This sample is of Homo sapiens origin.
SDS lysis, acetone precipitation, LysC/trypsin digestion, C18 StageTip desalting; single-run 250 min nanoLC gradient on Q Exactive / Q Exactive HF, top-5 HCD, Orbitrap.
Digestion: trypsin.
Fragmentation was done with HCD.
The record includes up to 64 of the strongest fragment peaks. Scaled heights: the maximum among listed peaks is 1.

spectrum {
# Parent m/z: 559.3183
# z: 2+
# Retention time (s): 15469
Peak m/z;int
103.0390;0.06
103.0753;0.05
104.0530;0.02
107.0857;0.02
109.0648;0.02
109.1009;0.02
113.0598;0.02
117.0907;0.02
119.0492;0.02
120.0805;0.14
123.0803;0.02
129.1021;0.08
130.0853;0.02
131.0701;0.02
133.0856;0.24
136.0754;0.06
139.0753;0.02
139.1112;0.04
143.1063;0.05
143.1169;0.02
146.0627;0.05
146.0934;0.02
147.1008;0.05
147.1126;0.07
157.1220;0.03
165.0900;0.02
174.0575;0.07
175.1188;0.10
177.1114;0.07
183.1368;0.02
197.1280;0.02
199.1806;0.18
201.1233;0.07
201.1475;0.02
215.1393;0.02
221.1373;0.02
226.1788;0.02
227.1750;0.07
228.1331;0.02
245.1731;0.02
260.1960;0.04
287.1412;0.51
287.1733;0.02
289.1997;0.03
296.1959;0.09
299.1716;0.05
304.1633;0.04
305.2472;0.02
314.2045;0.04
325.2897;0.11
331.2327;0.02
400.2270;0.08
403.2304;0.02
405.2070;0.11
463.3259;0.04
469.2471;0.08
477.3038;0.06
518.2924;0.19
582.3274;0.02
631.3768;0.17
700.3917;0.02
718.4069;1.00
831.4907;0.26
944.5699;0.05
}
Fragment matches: 175.1188 [y1], 304.1633 [y2], 405.2070 [y3], 518.2924 [y4], 631.3768 [y5], 718.4069 [y6], 831.4907 [y7], 944.5699 [y8], 174.0575 [b1], 287.1412 [b2], 400.2270 [b3], 700.3917 [y6-H2O], 469.2471 [b4-H2O], 582.3274 [b5-H2O], 146.0627 [a1], 197.1280 [internal LT-H2O], 199.1806 [internal LI-CO], 201.1233 [internal IS], 215.1393 [internal LT], 227.1750 [internal LI], 296.1959 [internal LIS-H2O], 314.2045 [internal LIS], 104.0530 [imm. M]
Best match: (+42.01)-MLISILTER (almost certain, 99%)
Mods: acetylation on the N-terminus | Elemental formula: C49H88N12O15S | Precursor error: +0.7 ppm | Bond coverage: 8 of 8 | From protein: Annexin A3 (ANXA3, P12429) | Residues: 40-48 | Organism: Homo sapiens | Measured neutral mass: 1116.622 Da | Order not fixed by the main ion series: none